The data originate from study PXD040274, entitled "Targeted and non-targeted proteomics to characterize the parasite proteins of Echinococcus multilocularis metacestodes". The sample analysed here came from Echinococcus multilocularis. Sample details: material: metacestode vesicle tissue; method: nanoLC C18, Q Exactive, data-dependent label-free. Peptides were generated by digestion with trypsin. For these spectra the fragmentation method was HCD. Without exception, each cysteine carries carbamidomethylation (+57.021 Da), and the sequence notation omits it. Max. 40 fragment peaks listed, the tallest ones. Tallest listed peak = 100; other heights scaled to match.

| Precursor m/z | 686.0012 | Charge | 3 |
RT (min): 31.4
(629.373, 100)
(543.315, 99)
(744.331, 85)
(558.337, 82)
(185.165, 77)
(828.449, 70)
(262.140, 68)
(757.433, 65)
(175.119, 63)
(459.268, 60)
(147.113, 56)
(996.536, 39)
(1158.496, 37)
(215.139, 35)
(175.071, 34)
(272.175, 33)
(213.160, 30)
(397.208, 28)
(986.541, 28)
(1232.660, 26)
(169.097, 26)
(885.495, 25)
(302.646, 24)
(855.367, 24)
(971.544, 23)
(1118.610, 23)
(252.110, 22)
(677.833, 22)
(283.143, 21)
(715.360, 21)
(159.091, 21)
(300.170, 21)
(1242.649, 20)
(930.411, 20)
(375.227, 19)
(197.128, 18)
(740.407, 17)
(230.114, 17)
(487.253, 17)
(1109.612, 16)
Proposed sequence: DSNECLHTLTQQAVNVAR
How sure: probable
Mods: only the fixed ones
Elemental formula: C83H138N28O31S
Precursor error: +0.7 ppm
Explained intensity: 31%
Backbone bonds with an ion: 7 of 17
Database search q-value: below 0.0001
Source protein: Eukaryotic translation initiation (EmuJ_000129400, A0A087VYW1)
Residues: 1208-1225
Order not shown by the fragments: D1-L9, N15-A17
Fragment ions: a2 (175.071); y1 (175.119); y4 (459.268); y5 (558.337); y6 (629.373); y7-NH3 (740.407); y7 (757.433); y8 (885.495); y9 (986.541)